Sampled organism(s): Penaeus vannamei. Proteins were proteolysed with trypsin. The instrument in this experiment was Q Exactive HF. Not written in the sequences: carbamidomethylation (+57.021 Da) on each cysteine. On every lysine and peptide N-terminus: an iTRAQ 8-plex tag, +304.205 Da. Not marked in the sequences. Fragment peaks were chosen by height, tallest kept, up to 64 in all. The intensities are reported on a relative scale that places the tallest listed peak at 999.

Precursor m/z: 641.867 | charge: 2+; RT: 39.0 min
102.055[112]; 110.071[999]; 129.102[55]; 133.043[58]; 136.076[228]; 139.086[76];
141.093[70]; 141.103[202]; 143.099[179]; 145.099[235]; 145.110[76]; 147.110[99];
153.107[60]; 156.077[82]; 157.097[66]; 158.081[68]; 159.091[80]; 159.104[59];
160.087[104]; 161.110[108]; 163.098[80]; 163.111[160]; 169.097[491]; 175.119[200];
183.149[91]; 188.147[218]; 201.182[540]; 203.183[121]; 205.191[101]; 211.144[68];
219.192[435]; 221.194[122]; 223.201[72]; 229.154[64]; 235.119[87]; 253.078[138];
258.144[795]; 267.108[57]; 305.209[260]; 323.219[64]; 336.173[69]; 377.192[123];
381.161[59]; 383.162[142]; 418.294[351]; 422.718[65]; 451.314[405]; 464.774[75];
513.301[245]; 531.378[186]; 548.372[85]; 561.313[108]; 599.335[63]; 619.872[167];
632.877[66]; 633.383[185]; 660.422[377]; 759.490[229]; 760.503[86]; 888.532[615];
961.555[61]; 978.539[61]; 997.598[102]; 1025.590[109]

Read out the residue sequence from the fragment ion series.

Given a precursor m/z of 641.867 and a charge of 2+, the neutral mass equals 1281.719 Da.

Start at 1.007 (a proton) and follow the b series from the N-terminus:
b1 418.294: +417.287 = L/I with the terminal +304.21
b2 531.378: +113.084 = L/I
b3 660.422: +129.044 = E
b4 759.490: +99.068 = V
b5 888.532: +129.042 = E
b6 1025.590: +137.058 = H
From the final b ion to the whole peptide (MH+ minus water): 239.13 = residues not identified by this step

From these steps alone: LLEVEH<239.13>. Read L as L or I.

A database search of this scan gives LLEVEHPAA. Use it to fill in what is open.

The gap of 239.13 is PAA, calculated 239.127.
Calculated mass 1281.724 Da; observed 1281.719 Da.

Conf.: 98%
Fragment ions: immonium E 102.06, immonium H 110.07, y3 258.14, y4-H2O 377.19, b1 418.29, b6²⁺ 513.30, b2 531.38, b3 660.42, b4 759.49, b5 888.53, a6 997.60, b6 1025.59